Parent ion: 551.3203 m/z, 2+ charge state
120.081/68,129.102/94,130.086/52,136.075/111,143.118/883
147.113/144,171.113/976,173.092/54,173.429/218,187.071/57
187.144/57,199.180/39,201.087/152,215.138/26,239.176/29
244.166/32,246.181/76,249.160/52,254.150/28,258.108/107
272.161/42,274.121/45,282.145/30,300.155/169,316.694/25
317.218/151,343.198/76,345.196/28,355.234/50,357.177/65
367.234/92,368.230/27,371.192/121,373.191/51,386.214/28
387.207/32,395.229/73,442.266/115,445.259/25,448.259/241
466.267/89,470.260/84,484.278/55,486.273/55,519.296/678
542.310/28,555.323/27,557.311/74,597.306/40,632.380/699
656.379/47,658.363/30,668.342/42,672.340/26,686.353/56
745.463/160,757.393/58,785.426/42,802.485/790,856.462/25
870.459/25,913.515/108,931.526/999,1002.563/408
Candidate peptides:
  VAEGLIAMAVK [very high]
Calculated monoisotopic mass: 1100.6264 Da; Backbone bonds with an ion: 10 of 10; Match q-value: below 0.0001; Precursor neutral mass: 1100.626 Da; Stretches of unproven order: none
Assignments: 129.102 = y1-H2O | 130.086 = y1-NH3 | 143.118 = a2 | 147.113 = y1 | 171.113 = b2 | 173.092 = int. AE-CO | 187.071 = int. EG | 201.087 = int. AE | 246.181 = y2 | 258.108 = int. AEG | 272.161 = a3 | 274.121 = int. AMA | 282.145 = b3-H2O | 300.155 = b3 | 316.694 = y6(2+) | 317.218 = y3 | 355.234 = int. GLIA | 357.177 = b4 | 371.192 = int. AEGL | 373.191 = int. AMAV | 387.207 = int. IAMA | 442.266 = a5 | 448.259 = y4 | 466.267 = y9(2+) | 470.260 = b5 | 519.296 = y5 | 542.310 = parent-H2O(2+) | 632.380 = y6 | 745.463 = y7 | 785.426 = b8 | 802.485 = y8 | 856.462 = b9 | 913.515 = y9-H2O | 931.526 = y9 | 1002.563 = y10

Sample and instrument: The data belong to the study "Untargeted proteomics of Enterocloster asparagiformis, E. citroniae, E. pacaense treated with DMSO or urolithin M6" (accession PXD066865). Conditions of this sample: material: cell lysate; treatment: vehicle (DMSO); time: 4 h. The peptides result from digestion with trypsin. MS used: Orbitrap Fusion.